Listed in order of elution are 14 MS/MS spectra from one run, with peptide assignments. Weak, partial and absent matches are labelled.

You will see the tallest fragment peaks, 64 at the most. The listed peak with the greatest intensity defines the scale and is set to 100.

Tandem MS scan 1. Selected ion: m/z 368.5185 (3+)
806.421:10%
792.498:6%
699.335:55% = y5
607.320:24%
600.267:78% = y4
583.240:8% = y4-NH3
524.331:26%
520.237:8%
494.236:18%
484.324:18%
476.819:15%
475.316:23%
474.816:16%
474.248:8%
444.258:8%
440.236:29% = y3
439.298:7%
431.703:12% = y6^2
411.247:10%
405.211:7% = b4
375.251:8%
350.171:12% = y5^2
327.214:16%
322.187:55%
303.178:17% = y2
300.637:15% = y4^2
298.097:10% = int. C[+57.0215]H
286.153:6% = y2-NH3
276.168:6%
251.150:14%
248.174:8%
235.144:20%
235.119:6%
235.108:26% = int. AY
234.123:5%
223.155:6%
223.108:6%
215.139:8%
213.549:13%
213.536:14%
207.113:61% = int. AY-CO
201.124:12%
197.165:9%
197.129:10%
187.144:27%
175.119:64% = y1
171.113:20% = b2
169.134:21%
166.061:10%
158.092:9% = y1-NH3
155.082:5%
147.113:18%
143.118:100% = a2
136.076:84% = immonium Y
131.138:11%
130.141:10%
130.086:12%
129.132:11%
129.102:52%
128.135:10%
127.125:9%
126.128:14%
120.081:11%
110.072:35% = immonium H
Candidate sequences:
  GLAYVC[+57.0215]HQR | 0.99
Calculated monoisotopic mass: 1102.5342 Da
Precursor mass error: -0.5 ppm
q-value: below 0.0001
From protein: Glutamine--tRNA ligase (QARS1, P47897)
Location: 353-361

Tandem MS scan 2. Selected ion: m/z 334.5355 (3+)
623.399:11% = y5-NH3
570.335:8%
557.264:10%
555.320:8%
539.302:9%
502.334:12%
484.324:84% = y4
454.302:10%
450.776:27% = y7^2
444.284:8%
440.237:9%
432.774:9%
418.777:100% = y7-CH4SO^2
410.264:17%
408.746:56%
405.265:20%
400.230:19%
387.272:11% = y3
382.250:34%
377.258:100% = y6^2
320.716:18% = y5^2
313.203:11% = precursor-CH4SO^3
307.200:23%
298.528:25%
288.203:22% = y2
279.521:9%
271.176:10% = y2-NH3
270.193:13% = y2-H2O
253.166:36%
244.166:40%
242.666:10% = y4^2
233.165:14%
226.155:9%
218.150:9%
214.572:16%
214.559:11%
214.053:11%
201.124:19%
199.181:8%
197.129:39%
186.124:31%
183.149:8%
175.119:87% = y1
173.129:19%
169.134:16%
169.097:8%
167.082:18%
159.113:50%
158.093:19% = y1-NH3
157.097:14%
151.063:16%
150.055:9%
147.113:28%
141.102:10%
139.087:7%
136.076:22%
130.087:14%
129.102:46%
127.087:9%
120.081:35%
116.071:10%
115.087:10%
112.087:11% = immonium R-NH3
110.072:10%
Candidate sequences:
  TM[+15.9949]LRPVLR | 0.99
Calculated monoisotopic mass: 1000.5852 Da
Precursor mass error: -0.5 ppm
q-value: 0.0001
From protein: Rho guanine nucleotide exchange factor 1 (ARHGEF1, Q92888)
Location: 702-709

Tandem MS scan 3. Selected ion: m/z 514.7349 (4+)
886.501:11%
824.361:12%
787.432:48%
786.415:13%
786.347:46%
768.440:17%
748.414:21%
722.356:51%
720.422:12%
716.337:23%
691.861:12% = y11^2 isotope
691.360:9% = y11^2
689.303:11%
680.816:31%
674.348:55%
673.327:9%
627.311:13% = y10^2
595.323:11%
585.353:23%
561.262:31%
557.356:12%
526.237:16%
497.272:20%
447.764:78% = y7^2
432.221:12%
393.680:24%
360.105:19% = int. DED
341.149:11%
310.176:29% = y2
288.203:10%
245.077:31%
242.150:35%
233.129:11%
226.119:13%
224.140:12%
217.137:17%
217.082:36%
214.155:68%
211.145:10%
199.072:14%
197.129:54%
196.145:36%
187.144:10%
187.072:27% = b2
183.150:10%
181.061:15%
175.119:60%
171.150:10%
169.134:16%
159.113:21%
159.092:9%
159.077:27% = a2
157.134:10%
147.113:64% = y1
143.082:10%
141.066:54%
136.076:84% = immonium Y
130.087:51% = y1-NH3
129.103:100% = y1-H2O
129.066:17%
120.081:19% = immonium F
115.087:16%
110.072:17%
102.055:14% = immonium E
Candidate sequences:
  ADEDEDKEDDFRAPLYK | 0.90
Calculated monoisotopic mass: 2054.9069 Da
Precursor mass error: +1.7 ppm
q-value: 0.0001
From protein: Palmitoyltransferase ZDHHC8 (ZDHHC8, Q9ULC8)
Location: 76-92
Further peaks fit a co-eluting peptide: AAVLLEQER/2 at m/z 514.79, with 143.082 b2 | 175.119 y1 | 242.150 b3 | 432.221 y3 | 561.262 y4 | 674.348 y5 | 787.432 y6 | 886.501 y7

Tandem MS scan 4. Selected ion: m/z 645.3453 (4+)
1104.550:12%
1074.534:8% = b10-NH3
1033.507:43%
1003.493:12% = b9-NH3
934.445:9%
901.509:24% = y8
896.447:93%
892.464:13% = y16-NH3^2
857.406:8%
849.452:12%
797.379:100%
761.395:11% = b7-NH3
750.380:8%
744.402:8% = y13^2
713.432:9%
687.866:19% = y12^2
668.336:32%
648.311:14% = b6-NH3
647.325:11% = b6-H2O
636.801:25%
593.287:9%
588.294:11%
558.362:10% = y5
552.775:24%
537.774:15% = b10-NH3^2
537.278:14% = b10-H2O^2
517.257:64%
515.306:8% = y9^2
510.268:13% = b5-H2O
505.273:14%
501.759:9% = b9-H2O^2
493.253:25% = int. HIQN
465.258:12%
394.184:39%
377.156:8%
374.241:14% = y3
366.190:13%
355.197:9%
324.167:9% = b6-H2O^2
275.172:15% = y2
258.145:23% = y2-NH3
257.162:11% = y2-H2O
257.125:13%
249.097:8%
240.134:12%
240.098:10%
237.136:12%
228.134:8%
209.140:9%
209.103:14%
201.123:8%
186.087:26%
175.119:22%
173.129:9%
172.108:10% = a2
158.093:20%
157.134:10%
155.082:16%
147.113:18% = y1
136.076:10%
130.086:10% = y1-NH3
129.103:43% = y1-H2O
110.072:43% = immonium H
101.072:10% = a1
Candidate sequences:
  QASIQHIQNAIDTEKSQQALVQK | 0.90
Calculated monoisotopic mass: 2577.3511 Da
Precursor mass error: +0.4 ppm
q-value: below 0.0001
From protein: ATP synthase peripheral stalk subunit b, mitochondrial (ATP5PB, P24539)
Location: 140-162

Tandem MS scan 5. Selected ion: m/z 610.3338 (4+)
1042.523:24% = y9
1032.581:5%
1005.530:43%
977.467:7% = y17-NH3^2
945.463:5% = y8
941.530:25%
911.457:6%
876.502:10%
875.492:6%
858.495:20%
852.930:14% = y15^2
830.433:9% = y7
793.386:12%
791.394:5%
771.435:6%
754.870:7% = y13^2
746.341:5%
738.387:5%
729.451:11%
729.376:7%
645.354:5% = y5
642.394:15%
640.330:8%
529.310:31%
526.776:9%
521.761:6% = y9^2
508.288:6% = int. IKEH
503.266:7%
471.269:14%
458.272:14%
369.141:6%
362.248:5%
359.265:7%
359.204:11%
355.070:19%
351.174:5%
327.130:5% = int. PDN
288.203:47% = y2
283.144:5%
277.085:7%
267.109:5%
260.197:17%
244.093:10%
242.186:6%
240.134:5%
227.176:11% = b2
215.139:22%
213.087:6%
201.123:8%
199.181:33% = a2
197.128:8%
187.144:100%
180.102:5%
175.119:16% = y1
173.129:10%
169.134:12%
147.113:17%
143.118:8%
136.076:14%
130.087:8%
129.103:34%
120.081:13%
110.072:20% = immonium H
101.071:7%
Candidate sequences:
  IIIKEHPVIESHPDNALEDLR | 0.90
Calculated monoisotopic mass: 2437.2965 Da
Precursor mass error: +3.9 ppm
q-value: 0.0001
From protein: NEDD8-activating enzyme E1 regulatory subunit (NAE1, Q13564)
Location: 164-184

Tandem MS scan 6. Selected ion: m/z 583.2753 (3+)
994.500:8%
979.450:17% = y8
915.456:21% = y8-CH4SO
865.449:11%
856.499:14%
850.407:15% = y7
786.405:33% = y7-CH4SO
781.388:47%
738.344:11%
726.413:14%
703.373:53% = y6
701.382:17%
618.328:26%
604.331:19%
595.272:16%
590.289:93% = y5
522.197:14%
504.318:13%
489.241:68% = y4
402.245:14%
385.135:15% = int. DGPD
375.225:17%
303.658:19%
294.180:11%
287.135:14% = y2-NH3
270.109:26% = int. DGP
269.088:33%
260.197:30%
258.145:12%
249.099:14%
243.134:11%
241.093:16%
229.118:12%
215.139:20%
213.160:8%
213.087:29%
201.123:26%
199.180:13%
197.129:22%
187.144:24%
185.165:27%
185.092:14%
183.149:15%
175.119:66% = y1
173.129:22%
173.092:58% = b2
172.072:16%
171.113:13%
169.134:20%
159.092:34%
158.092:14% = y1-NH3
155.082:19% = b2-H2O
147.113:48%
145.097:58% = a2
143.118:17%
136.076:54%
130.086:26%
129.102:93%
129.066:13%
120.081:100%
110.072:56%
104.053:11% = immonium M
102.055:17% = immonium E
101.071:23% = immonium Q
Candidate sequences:
  TAVDGPDLEM[+15.9949]LTGQER | 0.90
Calculated monoisotopic mass: 1746.8094 Da
Precursor mass error: -3.1 ppm
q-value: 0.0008
From protein: Peptidyl-prolyl cis-trans isomerase FKBP8 (FKBP8, Q14318)
Location: 202-217

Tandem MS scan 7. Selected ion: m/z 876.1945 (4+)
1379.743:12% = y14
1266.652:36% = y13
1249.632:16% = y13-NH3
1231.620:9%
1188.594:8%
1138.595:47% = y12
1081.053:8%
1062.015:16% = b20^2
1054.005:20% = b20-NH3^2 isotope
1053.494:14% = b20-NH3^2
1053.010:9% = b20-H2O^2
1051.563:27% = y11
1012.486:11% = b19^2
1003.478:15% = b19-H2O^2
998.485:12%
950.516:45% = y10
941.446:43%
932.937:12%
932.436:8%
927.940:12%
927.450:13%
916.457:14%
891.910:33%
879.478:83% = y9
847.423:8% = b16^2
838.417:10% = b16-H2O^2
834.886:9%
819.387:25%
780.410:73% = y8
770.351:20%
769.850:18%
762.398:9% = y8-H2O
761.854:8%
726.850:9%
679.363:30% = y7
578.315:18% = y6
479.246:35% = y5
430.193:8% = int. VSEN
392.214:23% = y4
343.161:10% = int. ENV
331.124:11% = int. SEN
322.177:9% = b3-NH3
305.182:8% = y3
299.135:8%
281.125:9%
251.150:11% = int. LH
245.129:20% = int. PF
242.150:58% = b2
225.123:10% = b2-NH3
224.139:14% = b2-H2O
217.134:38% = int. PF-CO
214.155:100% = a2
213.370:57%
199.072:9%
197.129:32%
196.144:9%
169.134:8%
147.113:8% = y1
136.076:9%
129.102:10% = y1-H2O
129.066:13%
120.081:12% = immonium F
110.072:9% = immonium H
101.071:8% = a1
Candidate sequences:
  QIPFPSGTPLHANSM[+15.9949]VSENVIQSTAVTTVSSGTK | 0.90
Calculated monoisotopic mass: 3500.7457 Da
Precursor mass error: +0.9 ppm
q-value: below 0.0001
From protein: Aminoacyl tRNA synthase complex-interacting multifunctional protein 1 (AIMP1, Q12904)
Location: 77-110

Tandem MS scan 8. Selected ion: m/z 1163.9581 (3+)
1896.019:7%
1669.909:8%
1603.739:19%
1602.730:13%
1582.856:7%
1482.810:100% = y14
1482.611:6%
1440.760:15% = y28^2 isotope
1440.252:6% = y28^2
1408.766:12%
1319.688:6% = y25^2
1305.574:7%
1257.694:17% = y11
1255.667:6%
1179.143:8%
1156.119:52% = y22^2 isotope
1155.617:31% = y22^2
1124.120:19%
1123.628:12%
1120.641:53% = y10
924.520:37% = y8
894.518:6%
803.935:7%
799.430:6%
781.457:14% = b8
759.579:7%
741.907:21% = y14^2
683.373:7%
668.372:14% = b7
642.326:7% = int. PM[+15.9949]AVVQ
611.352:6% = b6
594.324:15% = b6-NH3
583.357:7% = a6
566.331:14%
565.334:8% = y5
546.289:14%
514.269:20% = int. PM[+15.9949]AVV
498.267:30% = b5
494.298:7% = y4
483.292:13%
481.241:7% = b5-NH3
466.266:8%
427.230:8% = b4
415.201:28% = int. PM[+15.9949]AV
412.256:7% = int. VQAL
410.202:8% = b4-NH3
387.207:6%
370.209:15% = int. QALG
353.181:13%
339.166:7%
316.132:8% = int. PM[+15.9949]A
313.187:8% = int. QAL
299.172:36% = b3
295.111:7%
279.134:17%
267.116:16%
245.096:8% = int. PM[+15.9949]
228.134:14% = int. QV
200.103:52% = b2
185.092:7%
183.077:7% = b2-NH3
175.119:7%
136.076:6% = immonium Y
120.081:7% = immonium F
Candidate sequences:
  AQVQALGLAEAQPM[+15.9949]AVVQSVPGAHPVPVYAFSIK | 0.90
Calculated monoisotopic mass: 3488.8490 Da
Precursor mass error: +1.0 ppm
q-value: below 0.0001
From protein: Protein PML (PML, P29590)
Location: 427-460

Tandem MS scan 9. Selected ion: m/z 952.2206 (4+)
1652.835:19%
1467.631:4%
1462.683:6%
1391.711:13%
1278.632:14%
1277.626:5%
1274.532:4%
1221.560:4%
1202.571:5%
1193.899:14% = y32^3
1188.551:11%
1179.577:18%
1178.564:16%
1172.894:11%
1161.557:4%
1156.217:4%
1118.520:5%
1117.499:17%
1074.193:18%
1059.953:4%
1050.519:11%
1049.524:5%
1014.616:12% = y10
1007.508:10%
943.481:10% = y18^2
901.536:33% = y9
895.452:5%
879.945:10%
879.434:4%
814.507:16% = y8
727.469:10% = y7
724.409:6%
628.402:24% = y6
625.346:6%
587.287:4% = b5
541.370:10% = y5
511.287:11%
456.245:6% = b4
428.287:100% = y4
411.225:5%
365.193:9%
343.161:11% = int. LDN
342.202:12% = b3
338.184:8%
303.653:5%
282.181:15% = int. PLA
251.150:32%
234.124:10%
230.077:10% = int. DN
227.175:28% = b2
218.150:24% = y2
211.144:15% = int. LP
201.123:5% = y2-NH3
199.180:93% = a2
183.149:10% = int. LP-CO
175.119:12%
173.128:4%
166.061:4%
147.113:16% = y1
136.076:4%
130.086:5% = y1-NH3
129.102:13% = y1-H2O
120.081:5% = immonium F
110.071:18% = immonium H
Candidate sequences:
  LLDNMAEFFRPTEQDLQHGNSM[+15.9949]NSLSSVSLPLAK | 0.85
Calculated monoisotopic mass: 3804.8451 Da
Precursor mass error: +2.1 ppm
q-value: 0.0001
From protein: Peroxisomal biogenesis factor 3 (PEX3, P56589)
Location: 291-324

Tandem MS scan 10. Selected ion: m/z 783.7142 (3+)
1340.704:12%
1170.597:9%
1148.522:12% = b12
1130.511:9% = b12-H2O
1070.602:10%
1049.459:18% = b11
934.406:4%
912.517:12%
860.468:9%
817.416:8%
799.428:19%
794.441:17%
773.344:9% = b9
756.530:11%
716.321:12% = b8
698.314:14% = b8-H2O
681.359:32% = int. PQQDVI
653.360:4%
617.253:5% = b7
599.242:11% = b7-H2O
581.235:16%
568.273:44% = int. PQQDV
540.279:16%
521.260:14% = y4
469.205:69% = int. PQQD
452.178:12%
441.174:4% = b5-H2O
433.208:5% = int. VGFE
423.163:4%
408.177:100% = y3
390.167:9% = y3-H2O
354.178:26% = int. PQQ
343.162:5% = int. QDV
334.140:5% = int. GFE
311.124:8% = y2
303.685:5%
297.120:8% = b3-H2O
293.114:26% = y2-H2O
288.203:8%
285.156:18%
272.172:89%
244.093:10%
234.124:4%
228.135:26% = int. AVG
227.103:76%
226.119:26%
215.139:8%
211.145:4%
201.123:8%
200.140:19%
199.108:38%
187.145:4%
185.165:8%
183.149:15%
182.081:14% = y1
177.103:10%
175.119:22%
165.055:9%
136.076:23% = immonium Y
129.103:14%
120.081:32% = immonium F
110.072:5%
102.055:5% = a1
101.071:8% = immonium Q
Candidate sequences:
  EGQGSSAVGFEVPQQDVILPEY | 0.90
Calculated monoisotopic mass: 2348.1172 Da
Precursor mass error: +1.5 ppm
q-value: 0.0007
From protein: Calcium/calmodulin-dependent protein kinase type IV (CAMK4, Q16566)
Location: 452-473

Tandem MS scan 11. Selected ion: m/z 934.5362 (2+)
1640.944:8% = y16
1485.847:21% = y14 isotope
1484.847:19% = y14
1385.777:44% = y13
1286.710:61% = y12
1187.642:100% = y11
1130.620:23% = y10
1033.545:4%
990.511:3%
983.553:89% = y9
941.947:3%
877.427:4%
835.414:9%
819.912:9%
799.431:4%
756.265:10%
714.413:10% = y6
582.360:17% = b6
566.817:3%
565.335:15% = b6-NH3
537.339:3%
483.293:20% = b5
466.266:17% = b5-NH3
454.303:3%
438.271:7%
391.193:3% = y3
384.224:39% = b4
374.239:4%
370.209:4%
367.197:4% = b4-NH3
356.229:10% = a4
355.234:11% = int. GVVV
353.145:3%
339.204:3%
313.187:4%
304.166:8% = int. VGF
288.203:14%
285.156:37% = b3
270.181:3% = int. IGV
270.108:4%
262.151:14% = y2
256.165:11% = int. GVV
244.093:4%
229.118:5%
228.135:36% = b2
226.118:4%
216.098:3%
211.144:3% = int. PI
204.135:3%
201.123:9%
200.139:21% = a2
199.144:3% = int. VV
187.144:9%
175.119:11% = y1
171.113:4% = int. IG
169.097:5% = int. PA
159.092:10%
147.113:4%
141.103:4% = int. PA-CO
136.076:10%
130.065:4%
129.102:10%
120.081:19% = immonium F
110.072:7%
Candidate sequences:
  NIGVVVVGFPATPIIESR | 0.99
Calculated monoisotopic mass: 1867.0567 Da
Precursor mass error: +0.6 ppm
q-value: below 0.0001

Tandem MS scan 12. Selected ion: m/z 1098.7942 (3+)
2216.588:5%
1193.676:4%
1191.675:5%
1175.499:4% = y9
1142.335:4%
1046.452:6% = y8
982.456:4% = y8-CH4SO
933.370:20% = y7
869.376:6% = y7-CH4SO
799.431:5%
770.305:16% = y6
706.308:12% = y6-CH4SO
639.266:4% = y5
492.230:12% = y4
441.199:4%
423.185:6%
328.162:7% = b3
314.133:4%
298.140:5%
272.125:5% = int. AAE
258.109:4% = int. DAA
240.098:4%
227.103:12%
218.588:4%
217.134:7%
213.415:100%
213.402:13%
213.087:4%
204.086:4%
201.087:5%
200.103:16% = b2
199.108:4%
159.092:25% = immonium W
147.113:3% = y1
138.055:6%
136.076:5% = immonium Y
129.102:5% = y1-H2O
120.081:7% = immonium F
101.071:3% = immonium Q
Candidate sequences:
  AQQYYFDAAEAEAWMSEQELYMM[+15.9949]SEEK | 0.85
Calculated monoisotopic mass: 3293.3515 Da
Precursor mass error: +2.8 ppm
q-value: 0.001

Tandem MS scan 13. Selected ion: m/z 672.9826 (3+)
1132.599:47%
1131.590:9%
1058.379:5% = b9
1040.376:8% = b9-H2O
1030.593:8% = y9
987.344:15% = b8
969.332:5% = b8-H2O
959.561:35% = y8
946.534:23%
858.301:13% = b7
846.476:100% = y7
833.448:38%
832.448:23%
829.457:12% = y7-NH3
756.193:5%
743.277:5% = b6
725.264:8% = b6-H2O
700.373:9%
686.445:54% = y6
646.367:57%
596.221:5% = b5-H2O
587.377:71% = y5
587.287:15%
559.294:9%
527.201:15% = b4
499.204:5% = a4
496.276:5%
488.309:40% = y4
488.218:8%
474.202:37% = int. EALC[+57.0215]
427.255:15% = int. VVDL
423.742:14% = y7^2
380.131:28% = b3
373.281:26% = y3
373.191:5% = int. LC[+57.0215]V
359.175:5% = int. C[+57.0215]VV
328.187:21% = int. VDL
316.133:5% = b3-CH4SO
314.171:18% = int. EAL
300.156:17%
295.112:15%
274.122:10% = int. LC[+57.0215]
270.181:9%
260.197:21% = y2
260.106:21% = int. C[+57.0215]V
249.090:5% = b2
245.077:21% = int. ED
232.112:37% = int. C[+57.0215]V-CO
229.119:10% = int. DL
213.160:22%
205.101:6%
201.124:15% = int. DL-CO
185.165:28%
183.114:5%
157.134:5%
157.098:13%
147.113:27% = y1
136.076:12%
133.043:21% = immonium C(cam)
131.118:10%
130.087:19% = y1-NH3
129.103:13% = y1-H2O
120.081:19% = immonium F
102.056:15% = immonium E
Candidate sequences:
  TM[+15.9949]MFSEDEALC[+57.0215]VVDLLK | 0.85
  TMM[+15.9949]FSEDEALC[+57.0215]VVDLLK | 0.15
Localization is not certain.
Calculated monoisotopic mass: 2015.9254 Da
Precursor mass error: +0.3 ppm
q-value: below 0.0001
From protein: Kinectin (KTN1, Q86UP2)
Location: 293-309
Further peaks fit a co-eluting peptide: VLGELWPLFGGR/2 at m/z 672.38, with 213.160 b2 | 270.181 b3 | 646.367 y6 | 832.448 y7 | 1131.590 y10

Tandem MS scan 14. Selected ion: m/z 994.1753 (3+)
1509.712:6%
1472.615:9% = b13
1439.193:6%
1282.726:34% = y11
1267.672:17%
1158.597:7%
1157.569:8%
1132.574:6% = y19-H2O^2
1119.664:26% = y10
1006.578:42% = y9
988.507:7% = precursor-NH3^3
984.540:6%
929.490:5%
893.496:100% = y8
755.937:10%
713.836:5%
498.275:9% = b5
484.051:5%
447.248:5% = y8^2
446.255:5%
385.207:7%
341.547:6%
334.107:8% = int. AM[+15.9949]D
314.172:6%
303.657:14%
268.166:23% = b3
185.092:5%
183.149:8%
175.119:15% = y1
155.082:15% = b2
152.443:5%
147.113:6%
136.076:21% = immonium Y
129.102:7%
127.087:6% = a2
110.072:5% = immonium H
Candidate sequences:
  GPLMVNSNYYAM[+15.9949]DLLYILPTHIQAAR | 0.80
  GPLM[+15.9949]VNSNYYAMDLLYILPTHIQAAR | 0.05
Localization is not certain.
From protein: Carnitine O-palmitoyltransferase 1, liver isoform (CPT1A, P50416)
Location: 246-271

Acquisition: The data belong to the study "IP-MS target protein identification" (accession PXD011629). Digest: trypsin. Fragmentation was done with HCD.